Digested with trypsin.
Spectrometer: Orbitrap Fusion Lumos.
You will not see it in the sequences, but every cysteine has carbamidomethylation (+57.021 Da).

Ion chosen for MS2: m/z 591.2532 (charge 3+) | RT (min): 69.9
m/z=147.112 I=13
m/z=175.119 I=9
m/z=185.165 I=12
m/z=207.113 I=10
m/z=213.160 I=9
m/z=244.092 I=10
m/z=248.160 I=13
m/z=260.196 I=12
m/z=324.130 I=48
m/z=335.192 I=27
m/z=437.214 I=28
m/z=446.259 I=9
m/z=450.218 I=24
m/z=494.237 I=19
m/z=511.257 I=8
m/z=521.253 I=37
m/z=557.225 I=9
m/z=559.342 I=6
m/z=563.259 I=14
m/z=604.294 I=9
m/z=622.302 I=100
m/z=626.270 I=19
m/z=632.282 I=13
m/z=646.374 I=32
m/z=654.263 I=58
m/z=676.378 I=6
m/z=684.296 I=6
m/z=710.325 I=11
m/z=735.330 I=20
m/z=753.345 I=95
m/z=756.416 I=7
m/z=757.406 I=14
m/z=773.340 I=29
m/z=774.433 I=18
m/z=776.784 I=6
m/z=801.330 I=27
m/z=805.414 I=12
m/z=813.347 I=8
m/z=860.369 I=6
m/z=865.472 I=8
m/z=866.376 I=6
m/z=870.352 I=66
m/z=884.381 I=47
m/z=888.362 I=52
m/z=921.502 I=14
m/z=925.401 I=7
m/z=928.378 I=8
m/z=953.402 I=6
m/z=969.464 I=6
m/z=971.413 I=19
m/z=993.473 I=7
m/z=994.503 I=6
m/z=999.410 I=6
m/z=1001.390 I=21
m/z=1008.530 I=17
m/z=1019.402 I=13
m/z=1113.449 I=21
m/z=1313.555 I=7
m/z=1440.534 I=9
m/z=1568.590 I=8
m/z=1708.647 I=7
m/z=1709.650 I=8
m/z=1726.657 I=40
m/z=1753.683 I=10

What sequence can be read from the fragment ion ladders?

The 3+ precursor ion, m/z 591.2532, has neutral mass 1770.738 Da.

The y ladder begins at 19.018 (water plus a proton) and is read from the C-terminus:
y1 147.112: +128.094 = K
y2 248.160: +101.048 = T
y3 335.192: +87.032 = S
y4 450.218: +115.026 = D
y5 521.253: +71.035 = A
y6 622.302: +101.049 = T
y7 753.345: +131.043 = M
y8 884.381: +131.036 = M
y9 971.413: +87.032 = S
MH+ exceeds the last y ion by 800.33, corresponding to an unresolved gap

b ladder (N-terminus first), start = proton (1.007):
b? 324.130: +323.123 = a gap, perhaps H + W
b? 437.214: +113.084 = L/I
b? 494.237: +57.023 = G
b? 654.263: +160.026 = C(+57.02)
b? 801.330: +147.067 = F
b? 888.362: +87.032 = S
b? 1019.402: +131.040 = M

What the steps support is {323.123}LGCFSMMTADSTK; they leave the rest open. L stands for leucine or isoleucine, which have the same mass.

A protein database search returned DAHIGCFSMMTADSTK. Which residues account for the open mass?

The gap of 323.123 is DAH, calculated 323.123.
The whole peptide comes to 1770.738 Da, against 1770.738 measured.

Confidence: secure
Annotation: {"622.302": "y6", "753.345": "y7", "870.352": "b8-H2O", "654.263": "b6", "888.362": "b8", "324.130": "b3", "884.381": "y8", "521.253": "y5", "773.340": "a7", "437.214": "b4", "801.330": "b7", "335.192": "y3", "450.218": "y4", "1001.390": "b9-H2O", "735.330": "y7-H2O", "626.270": "a6", "971.413": "y9", "494.237": "b5", "147.112": "y1", "1019.402": "b9", "248.160": "y2", "604.294": "y6-H2O", "860.369": "a8", "866.376": "y8-H2O", "953.402": "y9-H2O"}